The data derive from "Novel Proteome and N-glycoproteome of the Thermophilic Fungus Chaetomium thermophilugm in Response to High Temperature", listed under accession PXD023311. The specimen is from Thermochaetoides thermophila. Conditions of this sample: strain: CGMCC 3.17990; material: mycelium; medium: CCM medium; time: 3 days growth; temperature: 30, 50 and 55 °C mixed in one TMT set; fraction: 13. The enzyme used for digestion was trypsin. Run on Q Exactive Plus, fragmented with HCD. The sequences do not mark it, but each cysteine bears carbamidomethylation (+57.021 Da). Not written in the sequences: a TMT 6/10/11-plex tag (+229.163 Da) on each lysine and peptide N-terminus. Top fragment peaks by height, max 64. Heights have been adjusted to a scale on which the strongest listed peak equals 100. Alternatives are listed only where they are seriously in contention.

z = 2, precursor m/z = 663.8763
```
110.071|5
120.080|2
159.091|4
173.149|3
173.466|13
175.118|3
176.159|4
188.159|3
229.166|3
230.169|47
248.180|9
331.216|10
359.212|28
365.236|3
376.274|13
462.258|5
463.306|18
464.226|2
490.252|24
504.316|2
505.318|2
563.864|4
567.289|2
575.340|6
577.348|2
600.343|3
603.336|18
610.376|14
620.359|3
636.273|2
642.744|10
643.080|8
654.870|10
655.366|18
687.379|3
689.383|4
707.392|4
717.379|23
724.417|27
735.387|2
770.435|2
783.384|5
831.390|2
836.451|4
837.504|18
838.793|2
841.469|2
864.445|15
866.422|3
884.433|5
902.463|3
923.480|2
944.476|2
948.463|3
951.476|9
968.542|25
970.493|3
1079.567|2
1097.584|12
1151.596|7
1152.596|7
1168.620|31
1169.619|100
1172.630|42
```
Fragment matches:
376.274,y1 +K
463.306,y2 +S
610.376,y3 +F
724.417,y4 +N
837.504,y5 +L
968.542,y6 +M
359.212,b1 +E
490.252,b2 +M
603.336,b3 +L
717.379,b4 +N
864.445,b5 +F
951.476,b6 +S
707.392,y4-NH3
331.216,a1
462.258,a2
575.340,a3
689.383,a4
836.451,a5
923.480,a6
654.870,parent-H2O²⁺
655.366,parent-NH3²⁺
120.080,imm. F
230.169,intact tag
Top hit: EMLNFSK (high)
Calculated mass: 1325.7419 Da
Error: -2.9 ppm
Backbone bonds with an ion: 6 of 6
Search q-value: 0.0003
Taxon: Chaetomium thermophilum